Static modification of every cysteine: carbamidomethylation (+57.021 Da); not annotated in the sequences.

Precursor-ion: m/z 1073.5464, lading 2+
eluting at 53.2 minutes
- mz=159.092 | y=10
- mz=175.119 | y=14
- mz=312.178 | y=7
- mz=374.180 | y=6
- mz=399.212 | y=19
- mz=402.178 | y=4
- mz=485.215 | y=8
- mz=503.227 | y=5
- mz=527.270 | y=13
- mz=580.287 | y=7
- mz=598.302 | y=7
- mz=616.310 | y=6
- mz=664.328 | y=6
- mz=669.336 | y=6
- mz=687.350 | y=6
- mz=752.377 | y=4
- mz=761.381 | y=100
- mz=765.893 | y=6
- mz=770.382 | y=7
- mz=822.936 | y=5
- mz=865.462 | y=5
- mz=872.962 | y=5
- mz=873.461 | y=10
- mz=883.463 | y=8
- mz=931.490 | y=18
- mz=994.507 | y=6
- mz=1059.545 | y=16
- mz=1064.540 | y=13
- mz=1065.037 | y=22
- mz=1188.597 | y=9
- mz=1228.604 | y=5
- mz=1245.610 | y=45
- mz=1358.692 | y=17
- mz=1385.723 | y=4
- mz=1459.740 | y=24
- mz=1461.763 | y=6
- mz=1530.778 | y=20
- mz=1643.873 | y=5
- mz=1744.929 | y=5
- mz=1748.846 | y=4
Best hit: SAGWTLATLGEQGLPHQSHR (almost certain)
Molecular formula: C93H144N30O29 | Mass error: +3.1 ppm | Intensity explained: 92% | Cleavages seen: 16 of 19 | Neutral mass: 2145.078 Da
Matched peaks: 175.12 y1; 312.18 y2; 399.21 y3; 527.27 y4; 664.33 y5; 761.38 y6; 931.49 y8; 1059.55 y9; 1188.60 y10; 1245.61 y11; 1358.69 y12; 1459.74 y13; 1530.78 y14; 765.89 y14^2; 1643.87 y15; 1744.93 y16; 872.96 y16^2; 994.51 y18^2; 402.18 b4; 503.23 b5; 616.31 b6; 687.35 b7; 1385.72 b14; 485.22 b5-H2O; 598.30 b6-H2O; 669.34 b7-H2O; 770.38 b8-H2O; 883.46 b9-H2O; 374.18 a4; 1064.54 prec-H2O^2; 1065.04 prec-NH3^2; 159.09 W immonium; 873.46 y16^2+i

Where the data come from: Species of origin: Homo sapiens. Proteolysis was carried out with trypsin. Fragmented using HCD.